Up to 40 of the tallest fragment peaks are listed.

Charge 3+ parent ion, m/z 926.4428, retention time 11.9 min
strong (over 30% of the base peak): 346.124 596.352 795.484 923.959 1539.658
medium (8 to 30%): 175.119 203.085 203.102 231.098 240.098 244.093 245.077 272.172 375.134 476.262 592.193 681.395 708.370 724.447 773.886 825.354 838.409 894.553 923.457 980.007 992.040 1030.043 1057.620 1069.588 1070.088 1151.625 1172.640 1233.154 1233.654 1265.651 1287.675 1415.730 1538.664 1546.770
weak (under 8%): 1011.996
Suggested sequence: TEDMDQVLGLEMGADDYVAKPVQPR (almost certain, 99%)
Monoisotopic mass: 2776.3048 Da
Error: +0.6 ppm
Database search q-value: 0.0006
Residues the ladder does not order: T1-E2, M4-D5, Q6-V7, G9-L10, G13-A14, P21-Q23
Assigned peaks:
175.119,y1
203.102,a2
231.098,b2
244.093,internal DQ
245.077,internal ED
272.172,y2
346.124,b3
375.134,internal MDQ
592.193,b5
596.352,y5
708.370,y13++
724.447,y6
773.886,y14++
795.484,y7
838.409,y15++
894.553,y8
923.457,y17++
923.959,y17++ 13C
980.007,y18++
1057.620,y9
1172.640,y10
1287.675,y11
1415.730,y13
1546.770,y14

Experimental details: Protease used: trypsin. Tandem mass spectra were obtained on Orbitrap Exploris 240.